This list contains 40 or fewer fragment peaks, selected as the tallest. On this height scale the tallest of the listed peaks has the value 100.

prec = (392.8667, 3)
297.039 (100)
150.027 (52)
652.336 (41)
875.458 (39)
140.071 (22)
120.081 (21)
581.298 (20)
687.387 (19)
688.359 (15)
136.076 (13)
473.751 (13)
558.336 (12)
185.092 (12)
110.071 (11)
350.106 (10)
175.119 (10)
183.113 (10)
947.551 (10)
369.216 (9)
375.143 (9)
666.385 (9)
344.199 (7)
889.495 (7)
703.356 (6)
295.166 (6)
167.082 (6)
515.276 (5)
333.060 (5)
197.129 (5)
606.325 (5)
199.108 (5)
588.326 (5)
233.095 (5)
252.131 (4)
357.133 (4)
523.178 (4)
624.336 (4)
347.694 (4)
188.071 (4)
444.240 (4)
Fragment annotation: 295.166 is y2 | 588.326 is y4 | 344.199 is y5²⁺ | 875.458 is y7 | 473.751 is y8²⁺ | 444.240 is GMVR internal | 110.071 is imm H | 136.076 is imm Y
Possible identities:
1) ETAGMVRHIY - very high
Modifications: none | Chemical formula: C51H81N15O15S | Calculated mass: 1175.5757 Da | Precursor error: +2.2 ppm | Matched intensity: 18% | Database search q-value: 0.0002 | From protein: Retinol dehydrogenase 10 (RDH10, Q8IZV5) | Organism: Homo sapiens | Observed mass: 1175.578 Da | Residues whose order the peaks leave open: E1-T2, G4-M5, R7-H8, I9-Y10

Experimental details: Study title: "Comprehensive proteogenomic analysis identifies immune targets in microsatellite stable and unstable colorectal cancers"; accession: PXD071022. The sample under study is from Homo sapiens. Experimental condition: material: primary tumor tissue (colon); clinical group: colorectal adenocarcinoma; extract: HLA class I peptides (W6/32 immunoprecipitation). These peptides were analyzed without prior protease digestion. Tandem mass spectra were obtained on Orbitrap Ascend.